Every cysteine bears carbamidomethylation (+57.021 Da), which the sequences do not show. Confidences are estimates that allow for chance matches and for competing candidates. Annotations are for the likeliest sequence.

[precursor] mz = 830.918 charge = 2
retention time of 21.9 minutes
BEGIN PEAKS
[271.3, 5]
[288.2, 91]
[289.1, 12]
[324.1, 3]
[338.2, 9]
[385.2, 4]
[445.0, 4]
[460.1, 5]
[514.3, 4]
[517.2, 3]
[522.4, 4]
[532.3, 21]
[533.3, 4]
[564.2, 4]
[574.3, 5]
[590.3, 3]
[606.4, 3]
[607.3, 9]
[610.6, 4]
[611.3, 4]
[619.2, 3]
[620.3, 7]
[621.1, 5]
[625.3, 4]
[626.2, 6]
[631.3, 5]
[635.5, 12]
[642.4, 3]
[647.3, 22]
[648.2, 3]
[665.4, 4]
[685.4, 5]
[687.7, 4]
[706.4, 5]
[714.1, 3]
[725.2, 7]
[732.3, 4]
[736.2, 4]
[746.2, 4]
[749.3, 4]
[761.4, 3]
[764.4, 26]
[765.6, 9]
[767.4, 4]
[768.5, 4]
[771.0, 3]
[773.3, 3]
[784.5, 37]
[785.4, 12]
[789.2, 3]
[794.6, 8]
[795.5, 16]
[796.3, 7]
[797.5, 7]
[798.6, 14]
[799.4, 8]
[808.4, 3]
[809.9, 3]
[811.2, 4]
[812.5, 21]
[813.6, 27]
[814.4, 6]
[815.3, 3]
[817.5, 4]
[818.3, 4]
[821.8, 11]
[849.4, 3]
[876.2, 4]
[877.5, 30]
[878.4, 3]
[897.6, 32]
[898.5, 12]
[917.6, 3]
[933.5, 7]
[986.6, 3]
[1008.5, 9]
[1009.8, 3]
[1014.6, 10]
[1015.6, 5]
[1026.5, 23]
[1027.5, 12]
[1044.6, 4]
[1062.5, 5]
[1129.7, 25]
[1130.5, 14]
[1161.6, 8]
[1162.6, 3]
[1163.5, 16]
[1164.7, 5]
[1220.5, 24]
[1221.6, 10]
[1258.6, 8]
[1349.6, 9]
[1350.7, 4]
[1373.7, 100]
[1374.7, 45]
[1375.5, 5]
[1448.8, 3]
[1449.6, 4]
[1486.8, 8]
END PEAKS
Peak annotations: y2 +LR at 288.2; y4 +AY at 522.4; y5 +I at 635.5; y10 at 1129.7; b3 +VWV at 385.2; b4 +M[+15.9949] at 532.3; b9 at 1026.5; b12 +IAY at 1373.7; b13 +L at 1486.8; y2-NH3 at 271.3; y11-H2O at 1258.6; b4-H2O at 514.3; b9-H2O at 1008.5; precursor-H2O++ at 821.8; b4 M+1 at 533.3; b9 M+1 at 1027.5; y10 M+1 at 1130.5; b12 M+1 at 1374.7
Plausible peptides:
* VWVM[+15.9949]GGEHNIAYLR (prob. 0.99)
Elemental formula: C75H113N21O20S
Matched intensity: 39%
Source protein: Isoform 6 of von Willebrand factor A domain-containing protein 3B (VWA3B, Q502W6-6)
Position in protein: 1246-1259
Neutral mass: 1659.821 Da

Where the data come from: Sampled organism(s): Homo sapiens. Sample details: strain: HEK293T; material: cells (anti-Flag affinity purification eluate); treatment: bait: Flag-tagged IARS1 construct; extract: anti-Flag immunoprecipitation, in-gel trypsin digest. Protease: trypsin. Spectrometer: Orbitrap Fusion Lumos. Fragment tolerance: 0.5 m/z.